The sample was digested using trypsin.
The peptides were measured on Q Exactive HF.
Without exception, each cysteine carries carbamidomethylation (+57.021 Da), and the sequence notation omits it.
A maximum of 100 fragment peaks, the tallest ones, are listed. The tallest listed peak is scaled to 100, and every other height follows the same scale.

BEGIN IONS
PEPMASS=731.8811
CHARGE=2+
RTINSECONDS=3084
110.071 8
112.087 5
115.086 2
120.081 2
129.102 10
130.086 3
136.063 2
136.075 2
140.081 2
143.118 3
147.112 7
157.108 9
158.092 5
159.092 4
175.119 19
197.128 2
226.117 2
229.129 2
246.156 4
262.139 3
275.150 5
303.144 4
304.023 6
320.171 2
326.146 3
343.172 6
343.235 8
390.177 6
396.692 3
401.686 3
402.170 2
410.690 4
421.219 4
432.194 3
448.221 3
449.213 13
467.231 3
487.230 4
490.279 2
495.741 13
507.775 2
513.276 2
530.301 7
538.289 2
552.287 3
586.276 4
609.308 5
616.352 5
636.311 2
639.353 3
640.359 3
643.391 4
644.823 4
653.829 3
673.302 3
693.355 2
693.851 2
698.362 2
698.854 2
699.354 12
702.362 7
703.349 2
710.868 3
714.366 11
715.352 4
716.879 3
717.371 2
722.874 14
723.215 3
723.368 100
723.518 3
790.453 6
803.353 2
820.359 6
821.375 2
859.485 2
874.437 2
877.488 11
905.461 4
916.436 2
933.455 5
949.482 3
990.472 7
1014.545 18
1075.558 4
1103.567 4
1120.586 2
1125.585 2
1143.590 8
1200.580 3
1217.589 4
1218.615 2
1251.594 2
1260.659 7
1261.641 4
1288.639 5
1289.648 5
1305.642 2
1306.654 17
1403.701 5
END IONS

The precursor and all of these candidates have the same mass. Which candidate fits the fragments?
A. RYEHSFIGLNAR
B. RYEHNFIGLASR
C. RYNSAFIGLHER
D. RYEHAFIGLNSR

RYEHSFIGLNAR, choice A.

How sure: 0.99
Interpreted peaks:
mz,ion
110.07,H immonium
112.09,R-17 immonium
120.08,F immonium
136.08,Y immonium
157.11,y1-18
158.09,y1-17
175.12,y1
229.13,y2-17
246.16,y2
303.14,b2-17
320.17,b2
343.17,y3-17
401.69,b6-18^2+
410.69,b6^2+
421.22,a3
449.21,b3
467.23,b7^2+
487.23,b8-17^2+
495.74,b8^2+
507.78,y9^2+
513.28,y5-17
530.30,y5
552.29,b9^2+
586.28,b4
609.31,b10^2+
636.31,b11-17^2+
643.39,y6
644.82,b11^2+
653.83,y11^2+
673.30,b5
722.87,prec-18^2+
723.37,prec-17^2+
790.45,y7
803.35,b6-17
859.49,y8-18
877.49,y8
905.46,a7
916.44,b7-17
933.46,b7
990.47,b8
1014.55,y9
1103.57,b9
1125.59,y10-18
1143.59,y10
1200.58,b10-17
1217.59,b10
1288.64,b11
1289.65,b11 isotope
1306.65,y11